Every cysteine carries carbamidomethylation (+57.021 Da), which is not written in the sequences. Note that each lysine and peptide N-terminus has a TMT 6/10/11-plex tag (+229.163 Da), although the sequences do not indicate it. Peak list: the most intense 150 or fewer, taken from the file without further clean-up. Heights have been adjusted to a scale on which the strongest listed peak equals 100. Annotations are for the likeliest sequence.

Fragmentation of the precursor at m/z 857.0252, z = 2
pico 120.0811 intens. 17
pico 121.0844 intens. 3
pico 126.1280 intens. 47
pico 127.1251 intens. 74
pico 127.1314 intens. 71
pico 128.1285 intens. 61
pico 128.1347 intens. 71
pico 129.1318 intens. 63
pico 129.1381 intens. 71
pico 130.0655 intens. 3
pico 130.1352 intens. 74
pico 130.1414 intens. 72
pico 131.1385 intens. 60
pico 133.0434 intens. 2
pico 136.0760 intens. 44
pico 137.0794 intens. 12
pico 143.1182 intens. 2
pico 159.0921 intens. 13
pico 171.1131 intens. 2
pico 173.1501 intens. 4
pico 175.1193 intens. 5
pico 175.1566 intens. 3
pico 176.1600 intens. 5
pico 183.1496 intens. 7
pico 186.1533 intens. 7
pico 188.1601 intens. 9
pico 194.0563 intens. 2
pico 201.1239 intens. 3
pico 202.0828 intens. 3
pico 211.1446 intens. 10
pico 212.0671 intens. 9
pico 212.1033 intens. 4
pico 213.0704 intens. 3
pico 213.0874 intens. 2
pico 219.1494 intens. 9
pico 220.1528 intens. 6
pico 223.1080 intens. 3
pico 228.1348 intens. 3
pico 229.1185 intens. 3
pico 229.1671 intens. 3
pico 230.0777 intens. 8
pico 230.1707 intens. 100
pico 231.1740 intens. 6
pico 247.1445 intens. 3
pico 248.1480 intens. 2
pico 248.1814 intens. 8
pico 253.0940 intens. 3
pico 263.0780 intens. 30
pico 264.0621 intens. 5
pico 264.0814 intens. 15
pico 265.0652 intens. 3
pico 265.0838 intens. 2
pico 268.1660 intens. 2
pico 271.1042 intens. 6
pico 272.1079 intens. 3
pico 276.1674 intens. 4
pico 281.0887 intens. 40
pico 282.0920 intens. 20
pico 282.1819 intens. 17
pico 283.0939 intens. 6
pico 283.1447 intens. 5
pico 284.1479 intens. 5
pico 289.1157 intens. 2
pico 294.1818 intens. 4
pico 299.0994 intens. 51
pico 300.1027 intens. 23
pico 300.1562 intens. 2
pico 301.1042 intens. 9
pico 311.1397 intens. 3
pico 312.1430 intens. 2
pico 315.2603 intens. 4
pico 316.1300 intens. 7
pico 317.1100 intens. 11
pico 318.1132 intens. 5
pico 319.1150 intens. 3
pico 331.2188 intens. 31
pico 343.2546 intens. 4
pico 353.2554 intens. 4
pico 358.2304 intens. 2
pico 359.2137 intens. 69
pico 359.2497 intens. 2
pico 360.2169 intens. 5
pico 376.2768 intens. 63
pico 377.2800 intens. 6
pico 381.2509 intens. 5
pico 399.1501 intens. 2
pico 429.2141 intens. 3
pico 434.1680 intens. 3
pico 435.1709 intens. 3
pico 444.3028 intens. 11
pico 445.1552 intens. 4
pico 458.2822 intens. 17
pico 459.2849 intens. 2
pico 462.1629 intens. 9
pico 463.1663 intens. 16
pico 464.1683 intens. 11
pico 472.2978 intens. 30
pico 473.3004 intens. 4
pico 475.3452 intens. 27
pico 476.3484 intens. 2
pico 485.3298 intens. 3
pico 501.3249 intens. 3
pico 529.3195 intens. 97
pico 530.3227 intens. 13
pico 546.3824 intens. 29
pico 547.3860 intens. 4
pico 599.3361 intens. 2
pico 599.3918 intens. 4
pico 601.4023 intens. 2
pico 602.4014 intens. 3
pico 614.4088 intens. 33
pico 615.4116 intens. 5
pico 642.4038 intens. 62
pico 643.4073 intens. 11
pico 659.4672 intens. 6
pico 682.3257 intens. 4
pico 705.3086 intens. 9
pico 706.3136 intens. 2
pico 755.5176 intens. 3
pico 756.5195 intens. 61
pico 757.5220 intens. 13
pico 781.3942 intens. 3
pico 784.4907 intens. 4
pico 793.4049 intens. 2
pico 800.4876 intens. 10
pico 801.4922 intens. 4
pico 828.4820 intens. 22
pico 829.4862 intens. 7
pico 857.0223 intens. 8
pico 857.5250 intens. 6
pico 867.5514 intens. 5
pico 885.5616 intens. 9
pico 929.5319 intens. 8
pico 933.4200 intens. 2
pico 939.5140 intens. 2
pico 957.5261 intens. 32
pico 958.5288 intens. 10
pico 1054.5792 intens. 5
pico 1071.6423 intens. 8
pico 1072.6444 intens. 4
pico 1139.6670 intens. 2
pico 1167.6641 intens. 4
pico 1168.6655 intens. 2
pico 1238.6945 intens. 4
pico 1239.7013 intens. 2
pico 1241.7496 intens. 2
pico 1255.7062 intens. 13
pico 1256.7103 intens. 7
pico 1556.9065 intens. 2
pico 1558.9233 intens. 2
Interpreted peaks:
- reporter ion, 126.13
- reporter ion, 127.13
- reporter ion, 127.13
- reporter ion, 128.13
- reporter ion, 128.13
- reporter ion, 129.13
- reporter ion, 129.14
- reporter ion, 130.14
- reporter ion, 130.14
- reporter ion, 131.14
- internal LG-CO, 143.12
- W immonium, 159.09
- internal LG, 171.11
- internal PL-CO, 183.15
- internal PL, 211.14
- whole tag, 230.17
- whole tag+i, 231.17
- internal PLA, 282.18
- internal WE, 316.13
- a1, 331.22
- b1, 359.21
- y1-NH3, 359.25
- b1+i, 360.22
- y1, 376.28
- y1+i, 377.28
- internal PLAV, 381.25
- internal IWE, 429.21
- a2, 444.30
- b2, 472.30
- b2+i, 473.30
- y2, 475.35
- y2+i, 476.35
- a3, 501.32
- b3, 529.32
- b3+i, 530.32
- y3, 546.38
- y3+i, 547.39
- a4, 614.41
- a4+i, 615.41
- b4, 642.40
- b4+i, 643.41
- y4, 659.47
- y5, 756.52
- y5+i, 757.52
- a5, 800.49
- a5+i, 801.49
- b5, 828.48
- b5+i, 829.49
- p²⁺, 857.02
- p²⁺+i, 857.53
- y6-H2O, 867.55
- y6, 885.56
- a6, 929.53
- b6-H2O, 939.51
- b6, 957.53
- b6+i, 958.53
- b7, 1054.58
- y7, 1071.64
- y7+i, 1072.64
- a8, 1139.67
- b8, 1167.66
- b8+i, 1168.67
- b9, 1238.69
- b9+i, 1239.70
- y9, 1241.75
Suggested sequence: ELGIWEPLAVK (0.99)
PTMs: only the fixed ones | Bond coverage: 10 of 10 | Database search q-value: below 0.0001 | Neutral mass: 1712.036 Da | Stretches of unproven order: none

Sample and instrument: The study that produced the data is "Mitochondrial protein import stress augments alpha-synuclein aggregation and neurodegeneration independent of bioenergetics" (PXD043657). Origin (species): Mus musculus. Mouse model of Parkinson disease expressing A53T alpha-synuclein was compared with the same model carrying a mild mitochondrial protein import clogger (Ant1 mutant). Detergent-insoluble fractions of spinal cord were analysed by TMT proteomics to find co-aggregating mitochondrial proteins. The sample was digested using trypsin. The mass spectrometer used for acquisition was Orbitrap Fusion Lumos.